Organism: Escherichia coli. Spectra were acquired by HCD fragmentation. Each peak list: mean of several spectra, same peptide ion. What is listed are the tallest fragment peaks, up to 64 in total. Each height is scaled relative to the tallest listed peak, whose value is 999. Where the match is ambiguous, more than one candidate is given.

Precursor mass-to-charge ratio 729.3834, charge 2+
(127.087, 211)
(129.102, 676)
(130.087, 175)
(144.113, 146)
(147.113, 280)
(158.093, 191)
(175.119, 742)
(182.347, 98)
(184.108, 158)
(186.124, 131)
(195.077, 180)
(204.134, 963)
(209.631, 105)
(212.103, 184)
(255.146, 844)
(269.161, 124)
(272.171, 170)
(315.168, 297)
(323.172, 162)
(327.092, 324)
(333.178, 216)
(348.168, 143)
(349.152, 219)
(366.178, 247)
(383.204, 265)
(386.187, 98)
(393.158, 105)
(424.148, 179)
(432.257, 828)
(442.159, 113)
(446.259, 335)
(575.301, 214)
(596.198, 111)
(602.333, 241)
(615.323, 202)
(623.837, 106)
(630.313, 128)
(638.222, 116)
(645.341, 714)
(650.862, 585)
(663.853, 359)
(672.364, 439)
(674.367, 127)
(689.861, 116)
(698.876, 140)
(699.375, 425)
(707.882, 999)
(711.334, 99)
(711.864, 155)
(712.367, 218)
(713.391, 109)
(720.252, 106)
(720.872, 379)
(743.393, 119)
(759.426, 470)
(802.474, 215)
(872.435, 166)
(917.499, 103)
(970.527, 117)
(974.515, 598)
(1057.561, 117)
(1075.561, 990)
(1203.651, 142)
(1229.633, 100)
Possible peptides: {"NPK[Carbamyl]TGDKVELEGK": "secure, 98%"}
Elemental formula: C61H104N18O23 | Monoisotopic mass: 1456.7522 Da | Bonds covered: 12 of 12 | From protein: Integration host factor subunit beta (ihfB, P0A6Y1) | Location: 63-75 | Organism: Escherichia coli
Identified fragments: y1 (147.113), y2 (204.134), y3 (333.178), y4 (446.259), y5 (575.301), y6 (674.367), y7 (802.474), y8 (917.499), y9 (974.515), y10 (1075.561), y11^2 (623.837), y12^2 (672.364), b2 (212.103), b3 (383.204), y1-H2O (129.102), y1-NH3 (130.087), y2-H2O (186.124), y3-H2O (315.168), y10-H2O (1057.561), y11-NH3 (1229.633), y11-NH3^2 (615.323), y12-NH3^2 (663.853), b2-NH3 (195.077), b3-NH3 (366.178), a2 (184.108), prec-NH3^2 (720.872)